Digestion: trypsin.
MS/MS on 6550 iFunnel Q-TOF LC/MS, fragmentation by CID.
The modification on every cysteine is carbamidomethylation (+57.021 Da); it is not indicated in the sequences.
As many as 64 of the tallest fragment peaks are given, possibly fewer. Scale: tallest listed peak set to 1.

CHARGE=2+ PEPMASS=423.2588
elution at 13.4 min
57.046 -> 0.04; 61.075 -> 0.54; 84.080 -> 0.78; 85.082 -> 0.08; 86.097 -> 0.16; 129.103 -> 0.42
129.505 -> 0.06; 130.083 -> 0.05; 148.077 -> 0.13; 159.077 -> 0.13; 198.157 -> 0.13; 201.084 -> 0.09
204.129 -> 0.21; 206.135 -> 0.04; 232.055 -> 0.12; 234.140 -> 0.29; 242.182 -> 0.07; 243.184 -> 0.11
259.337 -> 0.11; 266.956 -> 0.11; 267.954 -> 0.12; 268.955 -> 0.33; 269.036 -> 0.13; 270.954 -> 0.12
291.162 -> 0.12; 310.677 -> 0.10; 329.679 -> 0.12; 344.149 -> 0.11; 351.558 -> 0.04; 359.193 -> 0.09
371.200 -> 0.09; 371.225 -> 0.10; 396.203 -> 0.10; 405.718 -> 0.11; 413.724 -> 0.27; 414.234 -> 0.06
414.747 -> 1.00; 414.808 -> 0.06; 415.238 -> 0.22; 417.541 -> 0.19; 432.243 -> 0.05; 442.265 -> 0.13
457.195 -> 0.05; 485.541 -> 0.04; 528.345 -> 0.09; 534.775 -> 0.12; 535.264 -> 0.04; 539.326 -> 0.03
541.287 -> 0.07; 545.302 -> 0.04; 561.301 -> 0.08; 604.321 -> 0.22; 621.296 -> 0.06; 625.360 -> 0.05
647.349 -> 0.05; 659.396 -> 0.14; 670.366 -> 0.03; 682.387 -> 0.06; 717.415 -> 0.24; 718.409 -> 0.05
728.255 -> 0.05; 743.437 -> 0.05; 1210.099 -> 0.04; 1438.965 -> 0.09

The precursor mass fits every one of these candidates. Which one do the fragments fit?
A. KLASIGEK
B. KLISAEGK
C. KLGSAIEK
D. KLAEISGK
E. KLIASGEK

Option D. The number of matched b and y ions is 3 for A, 3 for B, 3 for C, 5 for D and 3 for E.

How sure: 0.90
Peak annotations: 204.129 y2; 291.162 y3; 604.321 y6; 717.415 y7; 242.182 b2; 442.265 b4; 130.083 y1-NH3; 625.360 b6-NH3; 414.747 precursor-NH3(2+); 84.080 Imm-K-NH3; 86.097 Imm-L/I; 85.082 Imm-K-NH3 M+1